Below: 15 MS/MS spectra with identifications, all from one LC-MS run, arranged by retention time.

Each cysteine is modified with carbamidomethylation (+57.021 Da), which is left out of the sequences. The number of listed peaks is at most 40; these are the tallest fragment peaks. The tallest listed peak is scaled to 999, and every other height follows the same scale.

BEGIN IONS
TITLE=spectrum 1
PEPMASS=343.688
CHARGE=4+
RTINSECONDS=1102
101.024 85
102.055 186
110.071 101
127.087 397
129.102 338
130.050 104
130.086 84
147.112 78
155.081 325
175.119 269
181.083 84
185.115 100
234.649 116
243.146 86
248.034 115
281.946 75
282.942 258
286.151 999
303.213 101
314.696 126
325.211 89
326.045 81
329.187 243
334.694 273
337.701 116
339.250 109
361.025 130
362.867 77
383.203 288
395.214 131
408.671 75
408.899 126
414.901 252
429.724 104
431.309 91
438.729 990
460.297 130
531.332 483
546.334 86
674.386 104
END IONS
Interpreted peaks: 102.055 a1, 129.102 y1-H2O, 130.050 b1, 130.086 y1-NH3, 147.112 y1, 286.151 b2, 303.213 y2, 329.187 y5-NH3 2+, 337.701 y5 2+, 362.867 y9 3+, 383.203 b3, 395.214 y6 2+, 414.901 y10 3+, 429.724 y7-H2O 2+, 431.309 y3, 438.729 y7 2+, 546.334 y4, 674.386 y5
Possible identities:
#1 [Acetyl]-SRPLSDQDKRK | 0.99

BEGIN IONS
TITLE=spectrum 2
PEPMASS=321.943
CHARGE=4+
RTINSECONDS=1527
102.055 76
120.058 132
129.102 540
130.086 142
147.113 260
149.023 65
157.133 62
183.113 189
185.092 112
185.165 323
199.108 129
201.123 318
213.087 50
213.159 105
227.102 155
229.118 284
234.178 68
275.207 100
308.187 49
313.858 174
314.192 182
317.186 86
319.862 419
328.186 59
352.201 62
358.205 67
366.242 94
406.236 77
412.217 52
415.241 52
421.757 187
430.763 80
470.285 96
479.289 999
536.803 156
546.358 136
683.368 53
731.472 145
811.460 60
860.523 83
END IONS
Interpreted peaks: 102.055 immonium E, 129.102 y1-H2O, 130.086 y1-NH3, 147.113 y1, 185.092 int DP-CO, 185.165 a2, 199.108 int PE-CO, 201.123 int LD-CO, 213.087 int DP, 213.159 b2, 227.102 int PE, 229.118 int LD, 275.207 y2, 319.862 y9 3+, 328.186 b3, 358.205 y10 3+, 366.242 y7 2+, 412.217 int PEGK, 421.757 y8-H2O 2+, 430.763 y8 2+, 470.285 y9-H2O 2+, 479.289 y9 2+, 536.803 y10 2+, 546.358 y5, 731.472 y7, 860.523 y8
Possible identities:
#1 VLDPEGKGTIKK | 0.99

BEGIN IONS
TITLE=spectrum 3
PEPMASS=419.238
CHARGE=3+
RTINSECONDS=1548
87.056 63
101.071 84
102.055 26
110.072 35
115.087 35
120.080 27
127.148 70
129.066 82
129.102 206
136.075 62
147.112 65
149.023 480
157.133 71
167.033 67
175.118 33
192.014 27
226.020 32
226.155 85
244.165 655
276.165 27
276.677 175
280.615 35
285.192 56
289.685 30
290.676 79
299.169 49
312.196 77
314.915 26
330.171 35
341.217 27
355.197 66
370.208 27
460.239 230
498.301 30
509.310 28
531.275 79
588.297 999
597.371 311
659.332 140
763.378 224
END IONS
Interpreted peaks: 87.056 immonium N, 101.071 int AG-CO, 102.055 immonium E, 129.066 int AG, 129.102 y1-H2O, 147.112 y1, 226.155 y2-H2O, 244.165 y2, 290.676 b6-NH3 2+, 299.169 int AIN, 330.171 y7 2+, 355.197 y3-H2O, 370.208 int AINA, 460.239 y4, 509.310 b5-NH3, 531.275 y5, 588.297 y6, 597.371 b6, 659.332 y7
Possible identities:
#1 VKAINAAGASEPK | 0.99

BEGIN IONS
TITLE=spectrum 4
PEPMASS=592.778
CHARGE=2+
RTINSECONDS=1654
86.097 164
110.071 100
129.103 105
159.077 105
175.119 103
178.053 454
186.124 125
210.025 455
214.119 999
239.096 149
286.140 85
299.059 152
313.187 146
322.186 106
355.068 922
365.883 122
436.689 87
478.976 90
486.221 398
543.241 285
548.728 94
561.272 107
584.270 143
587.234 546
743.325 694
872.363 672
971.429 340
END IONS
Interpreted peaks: 110.071 immonium H, 175.119 y1, 186.124 a2, 214.119 b2, 286.140 int VEG, 313.187 b3, 436.689 y7 2+, 486.221 y8 2+, 543.241 y9 2+, 587.234 y4, 743.325 y6, 872.363 y7, 971.429 y8
Possible identities:
#1 VNVEGVHCDR | 0.99

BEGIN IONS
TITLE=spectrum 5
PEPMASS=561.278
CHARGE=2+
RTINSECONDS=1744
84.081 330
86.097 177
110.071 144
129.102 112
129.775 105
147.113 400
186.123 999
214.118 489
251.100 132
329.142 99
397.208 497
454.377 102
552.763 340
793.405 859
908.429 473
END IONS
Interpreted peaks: 84.081 immonium K-NH3, 129.102 y1-H2O, 147.113 y1, 186.123 a2, 214.118 b2, 329.142 b3, 397.208 y6 2+, 552.763 precursor-NH3 2+, 793.405 y6, 908.429 y7
Possible identities:
#1 NVDPKEYEK | 0.90

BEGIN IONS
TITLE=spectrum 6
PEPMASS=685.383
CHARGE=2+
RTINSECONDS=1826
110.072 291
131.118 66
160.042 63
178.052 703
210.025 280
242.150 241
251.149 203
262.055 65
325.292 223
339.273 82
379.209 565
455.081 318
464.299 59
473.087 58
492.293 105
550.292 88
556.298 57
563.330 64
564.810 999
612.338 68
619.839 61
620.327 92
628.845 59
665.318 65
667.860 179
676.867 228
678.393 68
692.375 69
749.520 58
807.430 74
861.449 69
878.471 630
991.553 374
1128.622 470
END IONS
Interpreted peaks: 110.072 immonium H, 242.150 b2, 251.149 int HL, 379.209 b3, 464.299 a4, 492.293 b4, 550.292 y4, 556.298 y9-NH3 2+, 563.330 b5, 564.810 y9 2+, 612.338 b10 2+, 619.839 y10-H2O 2+, 620.327 y10-NH3 2+, 628.845 y10 2+, 676.867 precursor-NH3 2+, 678.393 y5, 692.375 b6, 807.430 y6, 861.449 y7-NH3, 878.471 y7, 991.553 y8, 1128.622 y9
Possible identities:
#1 LQHLAEKFQQK | 0.99

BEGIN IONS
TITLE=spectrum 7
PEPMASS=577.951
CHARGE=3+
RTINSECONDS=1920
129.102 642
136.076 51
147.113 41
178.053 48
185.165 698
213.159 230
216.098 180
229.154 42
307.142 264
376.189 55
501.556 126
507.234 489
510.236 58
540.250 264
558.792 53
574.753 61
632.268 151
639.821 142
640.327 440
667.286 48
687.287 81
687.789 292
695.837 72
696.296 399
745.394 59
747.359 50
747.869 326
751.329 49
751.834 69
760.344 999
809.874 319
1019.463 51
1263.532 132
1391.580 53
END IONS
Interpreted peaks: 129.102 y1-H2O, 136.076 immonium Y, 147.113 y1, 185.165 a2, 213.159 b2, 307.142 y2, 507.234 y11 3+, 510.236 y7 2+, 558.792 b9-NH3 2+, 574.753 y8 2+, 632.268 y9 2+, 639.821 b10-H2O 2+, 687.287 y10-H2O 2+, 687.789 y10-NH3 2+, 696.296 y10 2+, 751.834 y11-NH3 2+, 760.344 y11 2+, 809.874 y12 2+, 1019.463 y7, 1263.532 y9, 1391.580 y10
Possible identities:
#1 IVKQDEYTRYECK | 0.99

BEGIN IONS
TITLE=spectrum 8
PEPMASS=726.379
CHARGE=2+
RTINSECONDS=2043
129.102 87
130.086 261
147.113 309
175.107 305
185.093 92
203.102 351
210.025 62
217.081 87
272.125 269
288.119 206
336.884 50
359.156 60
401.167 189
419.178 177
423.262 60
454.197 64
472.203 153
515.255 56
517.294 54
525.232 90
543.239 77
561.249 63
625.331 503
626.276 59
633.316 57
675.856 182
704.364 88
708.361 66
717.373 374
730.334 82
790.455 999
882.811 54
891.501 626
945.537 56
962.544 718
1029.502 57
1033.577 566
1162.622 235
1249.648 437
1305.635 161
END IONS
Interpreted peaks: 129.102 y1-H2O, 130.086 y1-NH3, 147.113 y1, 175.107 a2, 185.093 b2-H2O, 203.102 b2, 217.081 int SE, 272.125 b3-H2O, 288.119 int SEA, 359.156 int SEAA, 401.167 b4-H2O, 419.178 b4, 423.262 y3, 472.203 b5-H2O, 515.255 b10 2+, 517.294 y9 2+, 543.239 b6-H2O, 561.249 b6, 625.331 y11 2+, 675.856 y12 2+, 717.373 precursor-H2O 2+, 790.455 y6, 891.501 y7, 962.544 y8, 1029.502 b10, 1033.577 y9, 1162.622 y10, 1249.648 y11, 1305.635 b12
Possible identities:
#1 TTSEAATPNRYLK | 0.99

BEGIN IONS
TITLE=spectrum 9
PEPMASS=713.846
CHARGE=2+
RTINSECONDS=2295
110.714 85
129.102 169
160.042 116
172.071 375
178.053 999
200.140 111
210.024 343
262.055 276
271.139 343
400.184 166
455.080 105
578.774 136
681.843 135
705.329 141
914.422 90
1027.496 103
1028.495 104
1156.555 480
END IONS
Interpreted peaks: 129.102 y1-H2O, 172.071 b2, 271.139 b3, 400.184 b4, 578.774 y9 2+, 681.843 precursor-CH4SO 2+, 705.329 precursor-NH3 2+, 914.422 y7, 1027.496 y8, 1028.495 y8 isotope, 1156.555 y9
Possible identities:
#1 NGVEIEM[Oxidation]SEKFK | 0.90

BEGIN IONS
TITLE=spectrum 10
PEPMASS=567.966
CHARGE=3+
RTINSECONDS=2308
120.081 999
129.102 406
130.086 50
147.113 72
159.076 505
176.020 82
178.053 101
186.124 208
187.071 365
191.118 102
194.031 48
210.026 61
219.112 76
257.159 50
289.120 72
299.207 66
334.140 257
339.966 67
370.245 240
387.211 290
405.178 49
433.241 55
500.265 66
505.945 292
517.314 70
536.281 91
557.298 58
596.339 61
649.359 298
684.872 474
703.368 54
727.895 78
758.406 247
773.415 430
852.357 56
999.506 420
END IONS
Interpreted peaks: 120.081 immonium F, 129.102 y1-H2O, 130.086 y1-NH3, 147.113 y1, 159.076 a2, 186.124 int GK, 187.071 b2, 191.118 int AF-CO, 219.112 int AF, 257.159 int AGK, 299.207 int GKL, 334.140 b3, 370.245 int AGKL, 387.211 y7 2+, 405.178 b4, 500.265 y9 2+, 505.945 y14 3+, 649.359 y12 2+, 684.872 y13 2+, 703.368 b7, 758.406 y14 2+, 773.415 y7, 999.506 y9
Possible identities:
#1 DAFAGKLPEPSKNAEK | 0.90

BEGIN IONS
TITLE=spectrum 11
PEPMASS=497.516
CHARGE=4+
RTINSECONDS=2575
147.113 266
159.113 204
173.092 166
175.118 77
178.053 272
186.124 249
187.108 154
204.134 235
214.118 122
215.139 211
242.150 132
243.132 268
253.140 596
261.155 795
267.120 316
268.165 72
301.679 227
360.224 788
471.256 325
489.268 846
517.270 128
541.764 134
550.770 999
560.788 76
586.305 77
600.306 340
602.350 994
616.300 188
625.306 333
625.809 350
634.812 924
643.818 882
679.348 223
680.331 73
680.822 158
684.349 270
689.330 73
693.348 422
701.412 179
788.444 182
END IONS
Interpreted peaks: 147.113 y1, 173.092 b2, 186.124 y2-H2O, 187.108 y2-NH3, 204.134 y2, 214.118 int VGG, 215.139 int TL, 243.132 int LE, 261.155 y3, 268.165 b3-H2O, 301.679 y6 2+, 360.224 y4, 471.256 y5-H2O, 489.268 y5, 541.764 b10-H2O 2+, 550.770 b10 2+, 600.306 b11 2+, 602.350 y6, 634.812 b12-H2O 2+, 643.818 b12 2+, 684.349 b13-H2O 2+, 693.348 b13 2+, 701.412 y7, 788.444 y8
Possible identities:
#1 ATLKDDRGQDVSVLEVGGK | 0.99

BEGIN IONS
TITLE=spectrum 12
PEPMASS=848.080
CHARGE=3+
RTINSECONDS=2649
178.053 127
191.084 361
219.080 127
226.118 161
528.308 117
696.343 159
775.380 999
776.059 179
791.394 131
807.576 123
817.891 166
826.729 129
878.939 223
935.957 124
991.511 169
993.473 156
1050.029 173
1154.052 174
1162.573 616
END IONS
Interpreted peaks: 191.084 a2, 219.080 b2, 226.118 int PQ, 775.380 y21 3+, 791.394 y7, 878.939 y16 2+, 935.957 y17 2+, 991.511 y9, 993.473 y18 2+, 1050.029 y19 2+, 1154.052 y21-NH3 2+, 1162.573 y21 2+
Possible identities:
#1 M[Oxidation]APQLDNPDSPQQISISNSEARK | 0.90

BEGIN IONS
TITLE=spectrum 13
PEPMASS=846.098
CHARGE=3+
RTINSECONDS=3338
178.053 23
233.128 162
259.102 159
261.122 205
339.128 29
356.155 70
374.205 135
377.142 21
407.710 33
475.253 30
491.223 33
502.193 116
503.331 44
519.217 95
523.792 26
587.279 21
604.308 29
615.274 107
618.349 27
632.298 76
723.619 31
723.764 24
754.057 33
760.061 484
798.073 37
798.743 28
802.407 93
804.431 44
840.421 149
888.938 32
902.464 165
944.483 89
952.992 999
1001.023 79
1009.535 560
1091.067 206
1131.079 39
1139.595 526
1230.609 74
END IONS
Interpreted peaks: 233.128 int PY-CO, 259.102 b3, 261.122 int PY, 339.128 b4-NH3, 356.155 b4, 374.205 int PYI, 475.253 int PYIT, 491.223 a5, 502.193 b5-NH3, 503.331 y4, 519.217 b5, 523.792 y8 2+, 604.308 a6, 615.274 b6-NH3, 618.349 y5, 632.298 b6, 760.061 y19 3+, 798.073 y20 3+, 802.407 y13 2+, 804.431 y6, 840.421 precursor-NH3 3+, 902.464 y15 2+, 944.483 y16-NH3 2+, 952.992 y16 2+, 1001.023 y17-NH3 2+, 1009.535 y17 2+, 1091.067 y18 2+, 1131.079 y19-NH3 2+, 1139.595 y19 2+
Possible identities:
#1 SGNPYITLSSQDINNKWDTVRK | 0.90

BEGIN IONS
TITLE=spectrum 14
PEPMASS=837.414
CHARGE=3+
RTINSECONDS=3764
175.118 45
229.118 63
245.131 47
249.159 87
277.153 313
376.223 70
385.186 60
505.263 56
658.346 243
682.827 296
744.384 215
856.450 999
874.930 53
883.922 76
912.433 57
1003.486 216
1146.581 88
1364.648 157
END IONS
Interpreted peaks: 175.118 y1, 229.118 int VE, 249.159 a2, 277.153 b2, 376.223 b3, 505.263 b4, 658.346 y6, 682.827 y12 2+, 744.384 b7, 856.450 y8, 883.922 y16 2+, 1003.486 y9, 1146.581 b11, 1364.648 y12
Possible identities:
#1 LYVEPAAPFSAPTYM[Oxidation]PTPEAVSR | 0.90

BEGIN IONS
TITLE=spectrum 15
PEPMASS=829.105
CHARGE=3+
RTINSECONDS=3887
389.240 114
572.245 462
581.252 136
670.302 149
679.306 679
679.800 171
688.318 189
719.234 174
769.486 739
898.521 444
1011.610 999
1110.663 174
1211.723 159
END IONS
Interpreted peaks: 389.240 y3, 572.245 b11-H2O 2+, 581.252 b11 2+, 679.306 b13-H2O 2+, 679.800 b13-NH3 2+, 688.318 b13 2+, 769.486 y7, 898.521 y8, 1011.610 y9, 1211.723 y11
Possible identities:
#1 NDGGVRENM[Oxidation]ATLTVLEPAVIIEK | 0.90

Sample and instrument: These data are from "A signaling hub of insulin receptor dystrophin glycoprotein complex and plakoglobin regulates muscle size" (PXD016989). The sample material stems from Mus musculus. Enzymatic digestion was performed using trypsin. MS2 spectra: HCD, acquired on Q Exactive.